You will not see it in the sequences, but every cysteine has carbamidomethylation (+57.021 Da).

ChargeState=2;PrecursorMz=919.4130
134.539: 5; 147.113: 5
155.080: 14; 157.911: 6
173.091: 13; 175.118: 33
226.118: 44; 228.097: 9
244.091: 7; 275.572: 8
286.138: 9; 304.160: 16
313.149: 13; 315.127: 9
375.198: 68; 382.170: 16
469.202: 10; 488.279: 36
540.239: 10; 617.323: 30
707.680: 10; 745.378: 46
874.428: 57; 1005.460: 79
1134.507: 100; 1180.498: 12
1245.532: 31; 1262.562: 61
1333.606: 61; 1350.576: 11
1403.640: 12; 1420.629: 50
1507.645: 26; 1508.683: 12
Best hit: ATASSSAQEMEQQ[Deamidated]LAER
How sure: fairly confident, 95%
Alternatives: n/a
Molecular formula: C72H120N22O32S
Mass error: -2.5 ppm
Cleavages seen: 14 of 16
Protein: COP9 signalosome complex subunit 7b (COPS7B, Q9H9Q2)
Protein positions: 222-238
Observed mass: 1836.811 Da
Order not shown by the fragments: A1-T2, A3-S4
Marked peaks:
155.080 b2-H2O+
173.091 b2+
175.118 y1+
226.118 b3-H2O+
304.160 y2+
313.149 b4-H2O+
375.198 y3+
488.279 y4+
617.323 y5+
745.378 y6+
874.428 y7+
1005.460 y8+
1134.507 y9+
1245.532 y10-NH3+
1262.562 y10+
1333.606 y11+
1420.629 y12+
1507.645 y13+

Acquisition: Taxon: Homo sapiens. The digest was prepared with trypsin. How were the ions fragmented? By HCD.